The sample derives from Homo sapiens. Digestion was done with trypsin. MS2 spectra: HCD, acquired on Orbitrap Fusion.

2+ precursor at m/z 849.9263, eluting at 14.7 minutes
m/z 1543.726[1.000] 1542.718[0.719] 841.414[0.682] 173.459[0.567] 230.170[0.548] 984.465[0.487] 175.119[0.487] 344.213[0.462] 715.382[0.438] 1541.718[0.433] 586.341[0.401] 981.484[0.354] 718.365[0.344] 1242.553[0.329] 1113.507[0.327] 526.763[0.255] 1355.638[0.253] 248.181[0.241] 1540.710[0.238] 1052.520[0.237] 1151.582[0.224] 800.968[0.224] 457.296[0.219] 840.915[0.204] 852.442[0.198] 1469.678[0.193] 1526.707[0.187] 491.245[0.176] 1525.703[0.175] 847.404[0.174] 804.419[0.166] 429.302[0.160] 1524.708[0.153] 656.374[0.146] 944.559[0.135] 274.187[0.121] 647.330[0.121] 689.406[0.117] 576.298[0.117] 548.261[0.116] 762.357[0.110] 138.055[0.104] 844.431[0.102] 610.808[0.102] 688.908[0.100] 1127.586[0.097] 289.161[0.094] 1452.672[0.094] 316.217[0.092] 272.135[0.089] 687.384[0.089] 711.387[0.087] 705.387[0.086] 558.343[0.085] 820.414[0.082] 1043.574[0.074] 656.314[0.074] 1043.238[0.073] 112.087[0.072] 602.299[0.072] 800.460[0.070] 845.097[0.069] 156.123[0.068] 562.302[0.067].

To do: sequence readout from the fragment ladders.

Precursor (2+) at m/z 849.9263: neutral mass 1697.838 Da.

Series: y; read from: C-terminus; start: water plus a proton (19.018):
y1 175.119: +156.101 = R
y2 289.161: +114.042 = N
y4 548.261: +259.100 = a gap consistent with C(+57.02) + V, or M + Q
y5 647.330: +99.069 = V
y6 718.365: +71.035 = A
y7 847.404: +129.039 = E
y8 984.465: +137.061 = H
y9 1113.507: +129.042 = E
y10 1242.553: +129.046 = E
y11 1355.638: +113.085 = L/I
MH+ minus the last y ion: 343.21 = N with the terminal +229.16

From a start of one proton (1.007), the b ions read from the N-terminal end:
b1 344.213: +343.206 = N with the terminal +229.16
b2 457.296: +113.083 = L/I
b3 586.341: +129.045 = E
b4 715.382: +129.041 = E
b5 852.442: +137.060 = H
b6 981.484: +129.042 = E
b7 1052.520: +71.036 = A
b8 1151.582: +99.062 = V

These singly charged ions give only part of the sequence: (+229.16)-NLEEHEAV(259.100 Da)NR. Each L may be isoleucine.

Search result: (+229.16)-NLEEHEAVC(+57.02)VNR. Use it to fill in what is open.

C(+57.02)V weighs 259.099, for the gap of 259.100.
Whole peptide: calculated 1697.836 Da, measured 1697.838.

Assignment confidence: 99%
Interpreted peaks: 841.414 precursor-NH3^2; 230.170 tag ion; 984.465 y8; 175.119 y1; 344.213 b1; 715.382 b4; 586.341 b3; 981.484 b6; 718.365 y6; 1242.553 y10; 1113.507 y9; 526.763 b7^2; 1355.638 y11; 1052.520 b7; 1151.582 b8; 457.296 b2; 840.915 precursor-H2O^2; 852.442 b5; 491.245 b6^2; 847.404 y7; 429.302 a2; 647.330 y5; 576.298 b8^2; 548.261 y4; 289.161 y2; 316.217 a1; 272.135 y2-NH3; 687.384 a4; 558.343 a3; 656.314 b9^2; 112.087 imm R-NH3